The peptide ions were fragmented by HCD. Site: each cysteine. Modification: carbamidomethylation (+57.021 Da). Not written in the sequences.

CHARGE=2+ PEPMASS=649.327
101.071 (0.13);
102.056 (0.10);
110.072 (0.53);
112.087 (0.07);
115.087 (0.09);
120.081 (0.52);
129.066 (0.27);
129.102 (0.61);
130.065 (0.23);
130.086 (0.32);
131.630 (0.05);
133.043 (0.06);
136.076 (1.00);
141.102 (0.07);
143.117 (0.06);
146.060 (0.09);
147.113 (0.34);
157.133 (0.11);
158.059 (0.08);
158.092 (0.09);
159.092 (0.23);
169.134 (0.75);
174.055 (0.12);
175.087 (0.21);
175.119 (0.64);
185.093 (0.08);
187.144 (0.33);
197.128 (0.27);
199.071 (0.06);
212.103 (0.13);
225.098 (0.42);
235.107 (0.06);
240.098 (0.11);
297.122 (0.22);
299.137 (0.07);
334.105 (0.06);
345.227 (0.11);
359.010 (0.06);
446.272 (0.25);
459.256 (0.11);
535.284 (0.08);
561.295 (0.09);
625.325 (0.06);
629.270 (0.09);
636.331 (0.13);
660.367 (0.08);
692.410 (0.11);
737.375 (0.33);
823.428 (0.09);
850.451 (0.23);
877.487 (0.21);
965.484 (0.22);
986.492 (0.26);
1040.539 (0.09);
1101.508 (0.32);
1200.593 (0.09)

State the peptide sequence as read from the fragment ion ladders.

Precursor at m/z 649.327 and 2+, hence neutral mass 1296.639 Da.

The y series is read from the C-terminus and starts from water plus a proton (19.018):
y1 175.119: +156.101 = R
y3 345.227: +170.108 = tentatively A + V, or G + L/I, order unknown
y4 446.272: +101.045 = T
y5 561.295: +115.023 = D
y6 660.367: +99.072 = V
y7 823.428: +163.061 = Y
y8 986.492: +163.064 = Y
y9 1101.508: +115.016 = maybe D
y10 1200.593: +99.085 = V
Last y -> MH+ (whole peptide): 97.05 = P

What the steps support is PV{115.016}YYVDT{170.108}R; they leave the rest open.

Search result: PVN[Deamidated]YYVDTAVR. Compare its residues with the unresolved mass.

115.016 Da is N[Deamidated], whose residues add up to 115.027.
170.108 Da is AV, whose residues add up to 170.106.
Calculated mass 1296.635 Da; observed 1296.639 Da.

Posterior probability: 99%
Ions assigned:
ion	m/z
R-NH3 immonium	112.087
Y immonium	136.076
y1-NH3	158.092
a2	169.134
y1	175.119
b2	197.128
y3	345.227
y4	446.272
y5	561.295
y6	660.367
y7	823.428
y8	986.492
y9	1101.508
y10	1200.593